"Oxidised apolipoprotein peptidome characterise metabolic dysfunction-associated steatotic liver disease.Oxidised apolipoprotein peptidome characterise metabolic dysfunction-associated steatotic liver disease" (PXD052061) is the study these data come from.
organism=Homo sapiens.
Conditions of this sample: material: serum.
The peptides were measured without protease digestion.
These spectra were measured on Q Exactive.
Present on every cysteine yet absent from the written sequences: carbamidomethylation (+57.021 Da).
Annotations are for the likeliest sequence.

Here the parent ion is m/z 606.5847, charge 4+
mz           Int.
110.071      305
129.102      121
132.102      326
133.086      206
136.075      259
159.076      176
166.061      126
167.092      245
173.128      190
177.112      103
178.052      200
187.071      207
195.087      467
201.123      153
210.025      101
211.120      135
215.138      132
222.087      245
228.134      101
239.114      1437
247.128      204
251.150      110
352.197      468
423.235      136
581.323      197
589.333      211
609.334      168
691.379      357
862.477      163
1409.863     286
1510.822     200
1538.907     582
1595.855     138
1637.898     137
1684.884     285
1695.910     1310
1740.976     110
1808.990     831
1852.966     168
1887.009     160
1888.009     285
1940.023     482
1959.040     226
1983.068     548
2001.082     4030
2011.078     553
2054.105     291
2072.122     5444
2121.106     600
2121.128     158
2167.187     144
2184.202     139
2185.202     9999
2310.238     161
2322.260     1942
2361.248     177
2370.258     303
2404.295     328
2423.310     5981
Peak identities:
y19: 2185.202
precursor: 2423.310
y18: 2072.122
y17: 2001.082
y20: 2322.260
b2: 239.114
y13: 1538.907
y17-H2O: 1983.068
b3: 352.197
y18 3+: 691.379
y1: 132.102
immonium H: 110.071
y18-H2O: 2054.105
y12: 1409.863
y16-NH3 13C: 1888.009
immonium Y: 136.075
y20 4+: 581.323
y15-NH3 2+: 862.477
y16-NH3: 1887.009
y19-H2O: 2167.187
b4: 423.235
a2: 211.120
y15: 1740.976
int(HL): 251.150
Top hit: THLAPYSDELRQRLAARLEAL (confidence 90%)
Mods: none | Chemical formula: C106H175N33O32 | Theoretical neutral mass: 2422.3081 Da | Explained intensity: 78% | Backbone bonds with an ion: 8 of 20 | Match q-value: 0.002 | Protein: Apolipoprotein A-I (APOA1, P02647) | Species: Homo sapiens